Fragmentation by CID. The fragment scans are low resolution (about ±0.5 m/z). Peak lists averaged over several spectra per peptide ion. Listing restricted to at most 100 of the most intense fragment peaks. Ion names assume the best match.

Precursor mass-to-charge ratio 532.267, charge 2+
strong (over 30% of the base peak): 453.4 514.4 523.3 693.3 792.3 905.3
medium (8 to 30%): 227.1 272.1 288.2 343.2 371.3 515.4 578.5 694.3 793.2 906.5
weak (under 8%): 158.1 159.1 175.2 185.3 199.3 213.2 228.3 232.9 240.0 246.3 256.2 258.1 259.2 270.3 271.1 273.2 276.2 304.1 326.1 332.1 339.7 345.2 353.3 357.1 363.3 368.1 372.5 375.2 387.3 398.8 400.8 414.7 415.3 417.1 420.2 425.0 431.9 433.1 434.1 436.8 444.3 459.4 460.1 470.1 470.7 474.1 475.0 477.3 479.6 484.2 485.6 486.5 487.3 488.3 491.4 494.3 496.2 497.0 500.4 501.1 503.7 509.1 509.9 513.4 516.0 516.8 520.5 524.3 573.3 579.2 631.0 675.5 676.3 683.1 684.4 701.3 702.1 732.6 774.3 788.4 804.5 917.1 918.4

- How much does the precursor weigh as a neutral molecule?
  It is 1062.519 Da, since (m/z − 1.00728) × 2 gives that value.

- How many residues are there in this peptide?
  Residues: 10.

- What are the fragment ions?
  y2	276.2
y3	363.3
y4	491.4
y5	578.5
y6	693.3
y7	792.3
y8	905.3
y8 2+	453.4
b3	272.1
b4	371.3
b6	573.3
b7	701.3
b8	788.4
y2-NH3	259.2
a4	343.2
precursor-H2O 2+	523.3
y6 iso1	694.3
y7 iso1	793.2

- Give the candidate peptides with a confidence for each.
  1. SALVDSQSEK 0.99